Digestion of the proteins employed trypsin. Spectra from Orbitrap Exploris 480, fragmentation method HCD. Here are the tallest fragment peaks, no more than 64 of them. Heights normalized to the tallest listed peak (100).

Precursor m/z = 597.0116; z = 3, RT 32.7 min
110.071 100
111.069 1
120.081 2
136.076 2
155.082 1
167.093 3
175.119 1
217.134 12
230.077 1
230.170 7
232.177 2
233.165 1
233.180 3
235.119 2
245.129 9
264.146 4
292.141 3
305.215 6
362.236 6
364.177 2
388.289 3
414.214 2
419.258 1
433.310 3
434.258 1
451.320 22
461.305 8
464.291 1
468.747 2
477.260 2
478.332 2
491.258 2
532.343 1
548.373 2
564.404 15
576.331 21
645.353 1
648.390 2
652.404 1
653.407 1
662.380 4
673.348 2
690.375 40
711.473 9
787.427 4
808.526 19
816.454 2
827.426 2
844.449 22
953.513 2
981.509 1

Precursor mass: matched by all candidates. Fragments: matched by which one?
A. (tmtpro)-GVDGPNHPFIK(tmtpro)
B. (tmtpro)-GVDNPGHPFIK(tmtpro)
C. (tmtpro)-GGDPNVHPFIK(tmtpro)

B, namely (tmtpro)-GVDNPGHPFIK(tmtpro).

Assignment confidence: near certain
Peaks accounted for: 110.071 [imm(H)], 120.081 [imm(F)], 155.082 [int. PG], 217.134 [int. PF-CO], 230.077 [int. DN], 235.119 [int. HP], 245.129 [int. PF], 292.141 [int. PGH], 305.215 [whole tag], 362.236 [b1], 433.310 [a2], 451.320 [y1], 461.305 [b2], 491.258 [b7++], 564.404 [y2], 576.331 [b3], 662.380 [a4], 673.348 [b4-NH3], 690.375 [b4], 711.473 [y3], 787.427 [b5], 808.526 [y4], 816.454 [a6], 827.426 [b6-NH3], 844.449 [b6], 953.513 [a7], 981.509 [b7]